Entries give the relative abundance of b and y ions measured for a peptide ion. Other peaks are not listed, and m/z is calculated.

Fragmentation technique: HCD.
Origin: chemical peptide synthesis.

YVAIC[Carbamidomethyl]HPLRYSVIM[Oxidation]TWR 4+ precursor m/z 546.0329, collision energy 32
#1 1071.529, 17 = y8
#2 959.993, 24 = y15 2+
#3 924.474, 73 = y14 2+
#4 908.466, 19 = y7
#5 867.932, 464 = y13 2+
#6 860.439, 42 = b14 2+
#7 821.434, 40 = y6
#8 787.917, 434 = y12 2+
#9 786.921, 21 = b13 2+
#10 730.379, 32 = b12 2+
#11 722.365, 105 = y5
#12 719.387, 1000 = y11 2+
#13 680.845, 50 = b11 2+
#14 673.354, 230 = y16 3+
#15 670.861, 33 = y10 2+
#16 640.331, 973 = y15 3+
#17 637.329, 38 = b10 2+
#18 616.652, 126 = y14 3+
#19 614.319, 32 = y9 2+
#20 609.281, 113 = y4
#21 578.957, 295 = y13 3+
#22 573.962, 17 = b14 3+
#23 555.797, 14 = b9 2+
#24 525.614, 129 = y12 3+
#25 462.246, 90 = y3
#26 454.233, 102 = b11 3+
#27 361.686, 40 = y5 2+
#28 361.198, 50 = y2
#29 334.176, 47 = b3
#30 263.139, 280 = b2
#31 175.119, 163 = y1

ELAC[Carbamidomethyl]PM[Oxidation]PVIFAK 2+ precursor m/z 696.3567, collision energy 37
#1 1149.579, 26 = y10
#2 1078.542, 31 = y9
#3 918.512, 308 = y8
#4 821.459, 64 = y7
#5 674.424, 1000 = y6
#6 577.371, 43 = y5
#7 571.254, 4 = b5
#8 539.775, 40 = y9 2+
#9 478.302, 310 = y4
#10 474.202, 20 = b4
#11 459.760, 200 = y8 2+
#12 411.233, 27 = y7 2+
#13 365.218, 458 = y3
#14 337.715, 24 = y6 2+
#15 314.171, 188 = b3
#16 243.134, 666 = b2
#17 218.150, 245 = y2
#18 147.113, 210 = y1

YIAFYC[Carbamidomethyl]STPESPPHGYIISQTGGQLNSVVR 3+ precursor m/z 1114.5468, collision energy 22
#1 1584.261, 16 = b29 2+
#2 1534.727, 59 = b28 2+
#3 1533.243, 180 = y28 2+
#4 1497.724, 139 = y27 2+
#5 1441.676, 16 = b26 2+
#6 1424.190, 371 = y26 2+
#7 1358.739, 82 = y13
#8 1342.658, 416 = y25 2+
#9 1319.561, 62 = b11
#10 1262.643, 227 = y24 2+
#11 1245.655, 137 = y12
#12 1235.573, 19 = b22 2+
#13 1232.529, 39 = b10
#14 1219.127, 150 = y23 2+
#15 1207.062, 83 = b21 2+
#16 1168.603, 1000 = y22 2+
#17 1158.623, 46 = y11
#18 1156.538, 47 = b20 2+
#19 1092.509, 55 = b19 2+
#20 1055.556, 181 = y20 2+
#21 1048.993, 64 = b18 2+
#22 1030.564, 147 = y10
#23 1012.040, 402 = y19 2+
#24 1006.434, 163 = b8
#25 992.451, 101 = b17 2+
#26 935.909, 41 = b16 2+
#27 929.516, 166 = y9
#28 905.386, 36 = b7
#29 872.495, 48 = y8
#30 854.377, 22 = b15 2+
#31 818.354, 85 = b6
#32 815.473, 21 = y7
#33 687.415, 48 = y6
#34 679.873, 17 = y13 2+
#35 658.324, 126 = b5
#36 623.331, 20 = y12 2+
#37 574.331, 48 = y5
#38 495.260, 102 = b4
#39 460.288, 23 = y4
#40 348.192, 190 = b3
#41 277.155, 163 = b2
#42 274.187, 22 = y2
#43 175.119, 54 = y1

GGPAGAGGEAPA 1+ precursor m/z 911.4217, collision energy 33
#1 822.374, 45 = b11
#2 797.379, 124 = y10
#3 725.321, 571 = b10
#4 654.284, 470 = b9
#5 629.289, 30 = y8
#6 525.242, 172 = b8
#7 501.230, 38 = y6
#8 468.220, 229 = b7
#9 411.199, 818 = b6
#10 340.162, 422 = b5
#11 283.140, 283 = b4
#12 258.145, 179 = y3
#13 212.103, 289 = b3
#14 187.108, 1000 = y2
#15 115.050, 27 = b2

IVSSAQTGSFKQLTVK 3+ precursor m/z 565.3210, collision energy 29
#1 1307.732, 3 = y12
#2 1108.636, 68 = y10
#3 1007.588, 51 = y9
#4 950.567, 17 = y8
#5 863.535, 12 = y7
#6 790.936, 151 = y15 2+
#7 741.402, 1000 = y14 2+
#8 716.466, 12 = y6
#9 697.886, 86 = y13 2+
#10 654.370, 77 = y12 2+
#11 618.851, 38 = y11 2+
#12 588.372, 14 = y5
#13 554.822, 18 = y10 2+
#14 504.298, 4 = y9 2+
#15 460.313, 9 = y4
#16 347.229, 25 = y3
#17 300.192, 12 = b3
#18 246.181, 22 = y2
#19 213.160, 147 = b2
#20 147.113, 37 = y1

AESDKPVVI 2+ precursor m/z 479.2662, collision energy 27
#1 886.488, 33 = y8
#2 826.430, 788 = b8
#3 757.445, 1000 = y7
#4 727.362, 838 = b7
#5 670.413, 67 = y6
#6 628.294, 32 = b6
#7 555.386, 29 = y5
#8 531.241, 67 = b5
#9 427.292, 182 = y4
#10 413.719, 37 = b8 2+
#11 403.146, 50 = b4
#12 364.185, 34 = b7 2+
#13 288.119, 48 = b3
#14 231.170, 263 = y2
#15 201.087, 701 = b2
#16 132.102, 728 = y1

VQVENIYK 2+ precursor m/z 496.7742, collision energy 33
#1 893.473, 238 = y7
#2 765.414, 1000 = y6
#3 666.346, 319 = y5
#4 537.303, 244 = y4
#5 456.245, 198 = b4
#6 310.176, 312 = y2
#7 228.134, 729 = b2
#8 147.113, 882 = y1

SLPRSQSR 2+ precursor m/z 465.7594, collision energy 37
#1 756.400, 48 = b7
#2 730.395, 72 = y6
#3 669.368, 70 = b6
#4 477.242, 529 = y4
#5 454.277, 57 = b4
#6 365.701, 758 = y6 2+
#7 262.151, 69 = y2
#8 201.123, 300 = b2
#9 175.119, 1000 = y1

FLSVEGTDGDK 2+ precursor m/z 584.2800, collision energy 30
#1 1020.484, 70 = y10
#2 907.400, 1000 = y9
#3 849.399, 62 = b8
#4 820.368, 144 = y8
#5 734.372, 105 = b7
#6 721.300, 301 = y7
#7 592.257, 263 = y6
#8 510.746, 28 = y10 2+
#9 434.188, 38 = y4
#10 348.192, 98 = b3
#11 319.161, 104 = y3
#12 261.160, 313 = b2
#13 147.113, 240 = y1